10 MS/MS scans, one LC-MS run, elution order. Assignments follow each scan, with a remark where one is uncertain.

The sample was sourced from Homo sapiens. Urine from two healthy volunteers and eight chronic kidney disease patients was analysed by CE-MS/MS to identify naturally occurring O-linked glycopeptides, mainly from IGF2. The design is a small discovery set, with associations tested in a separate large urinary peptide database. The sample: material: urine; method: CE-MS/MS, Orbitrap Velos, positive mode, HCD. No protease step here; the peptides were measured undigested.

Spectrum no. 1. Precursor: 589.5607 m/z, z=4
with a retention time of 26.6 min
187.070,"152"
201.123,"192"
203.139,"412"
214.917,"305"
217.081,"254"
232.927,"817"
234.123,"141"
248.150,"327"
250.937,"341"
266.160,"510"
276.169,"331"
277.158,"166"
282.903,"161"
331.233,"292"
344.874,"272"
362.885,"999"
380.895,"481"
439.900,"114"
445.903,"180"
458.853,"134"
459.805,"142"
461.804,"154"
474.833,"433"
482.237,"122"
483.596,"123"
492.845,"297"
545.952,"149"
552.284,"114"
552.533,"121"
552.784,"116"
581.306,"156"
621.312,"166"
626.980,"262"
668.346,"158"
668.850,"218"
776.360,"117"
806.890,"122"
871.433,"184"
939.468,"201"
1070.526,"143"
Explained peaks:
mz,ion
203.139,y2 +AL
331.233,y3 +K
266.160,b2 +HK
482.237,b4 +SE
581.306,b5 +V
668.346,b11^2
445.903,b11^3
483.596,b12^3 +L
939.468,b16^2
248.150,b2-18
668.850,b11^2 M+1
Top hit: HKSEVAHRFKDLGEENFKAL (confidence 90%)
Formula: C105H163N31O31 | Calculated mass: 2354.2131 Da | Cleavages seen: 8 of 19 | Taxon: Homo sapiens

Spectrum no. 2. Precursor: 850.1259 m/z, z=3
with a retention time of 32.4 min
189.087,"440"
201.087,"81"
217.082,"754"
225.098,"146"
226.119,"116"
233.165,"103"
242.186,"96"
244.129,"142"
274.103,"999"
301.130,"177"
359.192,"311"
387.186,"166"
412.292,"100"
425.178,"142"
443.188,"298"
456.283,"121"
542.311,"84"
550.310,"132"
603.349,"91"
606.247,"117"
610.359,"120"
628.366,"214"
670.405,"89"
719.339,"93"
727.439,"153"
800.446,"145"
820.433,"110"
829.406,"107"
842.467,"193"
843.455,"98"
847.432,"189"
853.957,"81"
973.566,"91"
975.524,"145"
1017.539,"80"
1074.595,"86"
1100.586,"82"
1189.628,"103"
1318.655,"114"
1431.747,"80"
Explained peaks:
mz,ion
443.188,y4
606.247,y5 +Y
719.339,y6 +L
847.432,y7 +K
975.524,y8 +K
1074.595,y9 +V
1189.628,y10 +D
1318.655,y11 +E
1431.747,y12 +L
853.957,y14^2 +KF
1017.539,y17^2 +LVD
217.082,b2 +SE
274.103,b3 +G
387.186,b4 +L
628.366,b6 +KL
727.439,b7 +V
842.467,b8 +D
201.087,y2-18
425.178,y4-18
610.359,b6-18
1100.586,b10-17
550.310,b10-18^2
189.087,a2
359.192,a4
225.098,int(HS)
242.186,int(LK)
244.129,int(DK)
301.130,int(YH)
412.292,int(GLKL)
456.283,int(KLVD)
542.311,int(KLYH)
Top hit: SEGLKLVDKFLEDVKKLYHSEA (confidence 99%)
Formula: C116H186N28O36 | Calculated mass: 2547.3585 Da | Cleavages seen: 16 of 21 | Taxon: Homo sapiens

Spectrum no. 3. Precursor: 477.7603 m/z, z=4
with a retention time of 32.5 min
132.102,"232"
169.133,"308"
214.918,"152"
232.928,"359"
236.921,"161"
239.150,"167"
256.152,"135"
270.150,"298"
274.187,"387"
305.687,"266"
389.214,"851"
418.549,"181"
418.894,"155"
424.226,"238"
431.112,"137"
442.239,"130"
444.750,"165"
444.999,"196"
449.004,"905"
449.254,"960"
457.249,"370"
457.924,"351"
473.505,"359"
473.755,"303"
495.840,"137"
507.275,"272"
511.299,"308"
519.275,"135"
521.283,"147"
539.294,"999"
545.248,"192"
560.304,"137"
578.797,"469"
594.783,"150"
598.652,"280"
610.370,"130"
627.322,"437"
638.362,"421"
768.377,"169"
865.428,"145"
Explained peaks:
mz,ion
389.214,y3 +VRD
424.226,y10^3
457.249,y11^3 +V
519.275,y13^3 +GE
539.294,b5
270.150,b5^2
638.362,b6 +V
507.275,b13^3
578.797,y9-17^2
627.322,y10-17^2
521.283,b5-18
169.133,a2
511.299,a5
610.370,a6
473.505,p-17^4
442.239,int(VRGE)
473.755,p-17^4 M+1
Top hit: PVRGEVPPRYPRDVRD (confidence 90%)
Formula: C83H134N28O24 | Calculated mass: 1907.0126 Da | Cleavages seen: 4 of 15 | Taxon: Homo sapiens

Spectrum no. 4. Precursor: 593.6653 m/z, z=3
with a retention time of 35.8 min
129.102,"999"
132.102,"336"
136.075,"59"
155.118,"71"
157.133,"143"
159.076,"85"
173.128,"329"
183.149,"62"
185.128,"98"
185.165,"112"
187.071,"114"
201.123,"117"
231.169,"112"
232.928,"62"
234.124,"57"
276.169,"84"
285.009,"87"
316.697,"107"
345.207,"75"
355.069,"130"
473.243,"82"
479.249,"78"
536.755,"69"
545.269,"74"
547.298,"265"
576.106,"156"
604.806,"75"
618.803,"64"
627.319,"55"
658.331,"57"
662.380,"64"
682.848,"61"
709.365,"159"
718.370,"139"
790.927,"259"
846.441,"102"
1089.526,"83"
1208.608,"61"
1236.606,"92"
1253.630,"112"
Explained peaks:
mz,ion
132.102,y1 +L
231.169,y2 +V
547.298,b4
846.441,b7 +LGE
1089.526,b9 +EN
545.269,b9^2
1236.606,b10 +F
618.803,b10^2
682.848,b11^2 +K
718.370,b12^2 +A
479.249,b8-18^2
536.755,b9-17^2
709.365,b12-18^2
1208.608,a10
Top hit: RFKDLGEENFKALVL (confidence 99%)
Formula: C82H131N21O23 | Calculated mass: 1777.9727 Da | Cleavages seen: 8 of 14 | Taxon: Homo sapiens

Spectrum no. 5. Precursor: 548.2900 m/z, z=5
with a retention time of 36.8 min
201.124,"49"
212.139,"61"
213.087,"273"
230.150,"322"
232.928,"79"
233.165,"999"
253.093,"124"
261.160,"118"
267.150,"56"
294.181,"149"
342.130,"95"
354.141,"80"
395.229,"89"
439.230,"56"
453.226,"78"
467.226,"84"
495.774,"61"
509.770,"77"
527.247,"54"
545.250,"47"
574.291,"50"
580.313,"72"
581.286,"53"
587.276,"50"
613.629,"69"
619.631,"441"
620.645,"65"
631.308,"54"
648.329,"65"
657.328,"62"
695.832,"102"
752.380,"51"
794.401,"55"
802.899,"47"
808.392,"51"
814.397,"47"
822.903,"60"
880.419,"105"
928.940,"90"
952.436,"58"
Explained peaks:
mz,ion
294.181,y2 +KF
395.229,y3 +T
261.160,b2 +FL
657.328,y11-17^2
574.291,b10-18^2
752.380,b13-18^2
233.165,a2
342.130,int(PDE)
354.141,int(THD)
467.226,int(LTHD)
527.247,int(PDEGK)
Top hit: FLPDEGKLQHLENELTHDIITKF (confidence 60%)

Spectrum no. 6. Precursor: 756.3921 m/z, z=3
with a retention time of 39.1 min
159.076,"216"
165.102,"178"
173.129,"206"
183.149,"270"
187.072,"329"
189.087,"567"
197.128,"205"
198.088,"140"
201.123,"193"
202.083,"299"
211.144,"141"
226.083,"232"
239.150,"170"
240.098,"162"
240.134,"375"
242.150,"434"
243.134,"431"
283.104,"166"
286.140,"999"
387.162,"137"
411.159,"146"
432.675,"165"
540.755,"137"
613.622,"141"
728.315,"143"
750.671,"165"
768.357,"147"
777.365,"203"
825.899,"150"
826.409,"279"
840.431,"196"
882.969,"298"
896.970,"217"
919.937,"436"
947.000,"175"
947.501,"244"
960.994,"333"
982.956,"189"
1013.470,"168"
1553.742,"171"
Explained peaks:
mz,ion
202.083,b2 +SN
387.162,b4 +NA
540.755,b10^2
242.150,y2-18
243.134,y2-17
Top hit: SNNAKEAVEHLQKSELTQQL (confidence 60%)

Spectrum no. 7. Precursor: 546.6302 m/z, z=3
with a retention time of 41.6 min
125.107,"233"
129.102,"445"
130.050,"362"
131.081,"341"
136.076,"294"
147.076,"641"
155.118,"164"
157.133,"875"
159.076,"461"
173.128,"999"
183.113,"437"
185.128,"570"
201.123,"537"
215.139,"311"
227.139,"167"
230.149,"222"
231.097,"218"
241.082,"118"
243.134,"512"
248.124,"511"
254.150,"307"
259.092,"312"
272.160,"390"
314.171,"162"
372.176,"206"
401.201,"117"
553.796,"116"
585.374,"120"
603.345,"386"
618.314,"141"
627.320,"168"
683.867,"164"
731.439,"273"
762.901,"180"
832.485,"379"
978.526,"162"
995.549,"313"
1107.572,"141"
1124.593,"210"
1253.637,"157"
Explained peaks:
mz,ion
147.076,y1 +Q
248.124,y2 +T
603.345,y5 +KLN
731.439,y6 +K
832.485,y7 +T
995.549,y8 +Y
1124.593,y9 +E
1253.637,y10 +E
627.320,y10^2
683.867,y11^2 +L
762.901,y13^2 +SA
201.123,b2 +LS
272.160,b3 +A
130.050,y1-17
231.097,y2-17
978.526,y8-17
1107.572,y9-17
553.796,y9-18^2
618.314,y10-18^2
183.113,b2-18
254.150,b3-18
173.128,a2
131.081,int(SA-28)
157.133,int(AL-28)
159.076,int(SA)
185.128,int(AL)
215.139,int(LE-28)
230.149,int(TK)
241.082,int(EE-18)
243.134,int(LE)
259.092,int(EE)
314.171,int(ALE)
372.176,int(LEE)
401.201,int(SALE)
136.076,imm. Y
Top hit: LSALEEYTKKLNTQ (confidence 99%)
Formula: C72H120N18O25 | Calculated mass: 1636.8672 Da | Cleavages seen: 11 of 13 | Taxon: Homo sapiens

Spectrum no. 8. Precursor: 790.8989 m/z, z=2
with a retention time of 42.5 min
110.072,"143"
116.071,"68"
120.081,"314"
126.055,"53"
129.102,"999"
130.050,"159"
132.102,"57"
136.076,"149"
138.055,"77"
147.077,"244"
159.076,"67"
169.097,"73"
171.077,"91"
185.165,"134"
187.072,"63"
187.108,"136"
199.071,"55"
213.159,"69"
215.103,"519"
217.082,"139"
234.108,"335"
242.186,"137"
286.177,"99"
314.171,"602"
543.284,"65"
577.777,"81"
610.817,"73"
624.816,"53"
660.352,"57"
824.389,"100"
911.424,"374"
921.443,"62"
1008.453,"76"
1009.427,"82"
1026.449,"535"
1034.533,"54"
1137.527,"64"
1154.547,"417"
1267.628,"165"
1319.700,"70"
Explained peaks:
mz,ion
147.077,y1 +Q
234.108,y2 +S
824.389,y7
911.424,y8 +S
1026.449,y9 +D
1154.547,y10 +K
577.777,y10^2
1267.628,y11 +L
215.103,b2 +VD
314.171,b3 +V
543.284,b10^2
624.816,b11^2 +Y
130.050,y1-17
217.082,y2-17
1009.427,y9-17
1137.527,y10-17
187.108,a2
286.177,a3
185.165,int(VL-28)
213.159,int(VL)
242.186,int(LK)
136.076,imm. Y
Top hit: VDVLKDSGRDYVSQ (confidence 99%)
Formula: C67H109N19O25 | Calculated mass: 1579.7842 Da | Cleavages seen: 10 of 13 | Taxon: Homo sapiens

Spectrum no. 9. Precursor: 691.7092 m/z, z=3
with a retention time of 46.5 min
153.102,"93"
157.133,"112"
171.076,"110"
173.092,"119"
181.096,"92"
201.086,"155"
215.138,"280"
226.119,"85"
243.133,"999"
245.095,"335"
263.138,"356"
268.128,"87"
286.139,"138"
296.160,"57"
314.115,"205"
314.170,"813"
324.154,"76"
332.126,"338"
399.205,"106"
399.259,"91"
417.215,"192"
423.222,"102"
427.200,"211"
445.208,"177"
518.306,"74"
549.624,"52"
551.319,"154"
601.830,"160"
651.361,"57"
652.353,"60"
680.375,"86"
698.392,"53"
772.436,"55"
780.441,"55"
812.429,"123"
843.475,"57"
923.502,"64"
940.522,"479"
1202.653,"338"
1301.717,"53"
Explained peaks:
mz,ion
263.138,y2 +PF
780.441,y6
1202.653,y10
601.830,y10^2
243.133,b2 +LE
314.170,b3 +A
296.160,b3-18
215.138,a2
173.092,int(EA-28)
201.086,int(EA)
245.095,int(PM(+15.99))
314.115,int(PM(+15.99)S-18)
324.154,int(PPE)
332.126,int(PM(+15.99)S)
423.222,int(PPEV)
445.208,int(IPM(+15.99)S)
518.306,int(KFNK)
551.319,int(PPEVK)
Top hit: LEAIPM(+15.99)SIPPEVKFNKPF (confidence 90%)
Formula: C98H153N21O26S | Calculated mass: 2072.1016 Da | Cleavages seen: 5 of 17 | Taxon: Homo sapiens

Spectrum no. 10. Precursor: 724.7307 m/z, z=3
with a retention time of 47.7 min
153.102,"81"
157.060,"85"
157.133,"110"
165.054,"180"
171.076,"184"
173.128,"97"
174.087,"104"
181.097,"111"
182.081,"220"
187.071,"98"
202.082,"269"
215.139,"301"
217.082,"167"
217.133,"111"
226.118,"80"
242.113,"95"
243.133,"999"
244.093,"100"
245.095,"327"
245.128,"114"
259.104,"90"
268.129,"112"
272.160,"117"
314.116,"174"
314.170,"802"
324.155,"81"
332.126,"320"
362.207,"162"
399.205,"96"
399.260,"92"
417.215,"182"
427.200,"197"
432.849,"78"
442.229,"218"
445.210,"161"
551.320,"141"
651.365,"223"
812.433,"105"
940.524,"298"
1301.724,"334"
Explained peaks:
mz,ion
362.207,y3 +PFV
1301.724,y11
651.365,y11^2
243.133,b2 +LE
314.170,b3 +A
215.139,a2
314.116,int(PM(+15.99)S-18)
324.155,int(PPE)
332.126,int(PM(+15.99)S)
445.210,int(IPM(+15.99)S)
551.320,int(PPEVK)
Top hit: LEAIPM(+15.99)SIPPEVKFNKPFV (confidence 60%)